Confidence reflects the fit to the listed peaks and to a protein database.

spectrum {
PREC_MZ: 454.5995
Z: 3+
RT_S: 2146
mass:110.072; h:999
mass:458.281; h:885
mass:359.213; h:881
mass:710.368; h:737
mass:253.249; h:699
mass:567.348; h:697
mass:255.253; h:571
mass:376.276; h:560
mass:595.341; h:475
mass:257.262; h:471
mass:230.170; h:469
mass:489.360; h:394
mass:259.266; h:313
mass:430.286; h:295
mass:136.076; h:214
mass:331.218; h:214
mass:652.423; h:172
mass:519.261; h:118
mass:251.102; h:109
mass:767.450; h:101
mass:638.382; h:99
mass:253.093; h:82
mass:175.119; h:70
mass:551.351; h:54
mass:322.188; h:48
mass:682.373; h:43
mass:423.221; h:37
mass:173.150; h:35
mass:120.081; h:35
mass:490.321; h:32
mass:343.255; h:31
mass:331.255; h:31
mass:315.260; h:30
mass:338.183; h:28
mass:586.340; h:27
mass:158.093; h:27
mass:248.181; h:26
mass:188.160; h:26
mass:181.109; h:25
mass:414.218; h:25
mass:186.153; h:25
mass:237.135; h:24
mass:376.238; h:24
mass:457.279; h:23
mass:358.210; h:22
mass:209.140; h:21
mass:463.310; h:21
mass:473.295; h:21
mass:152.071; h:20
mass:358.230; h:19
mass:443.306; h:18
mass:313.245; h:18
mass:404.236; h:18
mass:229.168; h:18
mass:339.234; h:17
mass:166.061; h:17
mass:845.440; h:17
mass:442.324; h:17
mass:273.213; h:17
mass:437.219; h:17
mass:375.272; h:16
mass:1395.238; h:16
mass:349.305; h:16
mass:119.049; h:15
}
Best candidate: (+229.16)-EVHDYLK(+229.16) (prob. 0.98)
Modifications: a TMT 6/10/11-plex tag on the N-terminus and a TMT 6/10/11-plex tag on K7 | Share of listed intensity explained: 68% | Bond coverage: 6 of 6 | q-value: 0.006 | Precursor neutral mass: 1360.777 Da | Residues the ladder does not order: none
Identified fragments: y1 376.276, y2 489.360, y3 652.423, y4 767.450, b1 359.213, b2 458.281, b3 595.341, b4 710.368, b5++ 437.219, a1 331.218, a2 430.286, a3 567.348, a4 682.373, int. VH-CO 209.140, int. VH 237.135, int. HD 253.093, H immonium 110.072, Y immonium 136.076, cleaved tag 230.170

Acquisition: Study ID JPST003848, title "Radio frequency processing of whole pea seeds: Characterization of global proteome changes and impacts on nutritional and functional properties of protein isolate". Species: Lathyrus oleraceus subsp. oleraceus. The sample: material: seed protein isolate. The digestion used trypsin. Acquisition instrument: Q Exactive.